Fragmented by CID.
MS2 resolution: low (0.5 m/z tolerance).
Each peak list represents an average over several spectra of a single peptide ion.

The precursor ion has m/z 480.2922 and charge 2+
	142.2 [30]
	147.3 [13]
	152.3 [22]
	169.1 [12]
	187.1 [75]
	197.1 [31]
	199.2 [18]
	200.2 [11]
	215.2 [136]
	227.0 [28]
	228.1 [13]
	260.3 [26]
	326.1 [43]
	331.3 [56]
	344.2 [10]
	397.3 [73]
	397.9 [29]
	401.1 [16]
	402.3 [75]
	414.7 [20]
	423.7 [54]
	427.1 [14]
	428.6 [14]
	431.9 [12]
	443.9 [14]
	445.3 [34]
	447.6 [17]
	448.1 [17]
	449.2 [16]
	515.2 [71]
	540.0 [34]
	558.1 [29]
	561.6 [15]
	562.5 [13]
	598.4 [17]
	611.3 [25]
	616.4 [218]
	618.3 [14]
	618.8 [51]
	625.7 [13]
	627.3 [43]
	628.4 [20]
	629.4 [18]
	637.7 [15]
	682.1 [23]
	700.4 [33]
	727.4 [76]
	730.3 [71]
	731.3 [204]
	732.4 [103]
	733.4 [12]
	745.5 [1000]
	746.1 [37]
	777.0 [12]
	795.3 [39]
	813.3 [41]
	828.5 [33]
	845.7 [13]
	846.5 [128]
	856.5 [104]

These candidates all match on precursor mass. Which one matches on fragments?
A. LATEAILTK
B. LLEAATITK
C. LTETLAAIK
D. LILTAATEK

LTETLAAIK, choice C.

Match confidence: 0.99
Peak identities:
  260.3 y2
  331.3 y3
  402.3 y4
  616.4 y6
  745.5 y7
  846.5 y8
  215.2 b2
  445.3 b4
  700.4 b7
  727.4 y7-H2O
  828.5 y8-H2O
  197.1 b2-H2O
  326.1 b3-H2O
  611.3 b6-H2O
  187.1 a2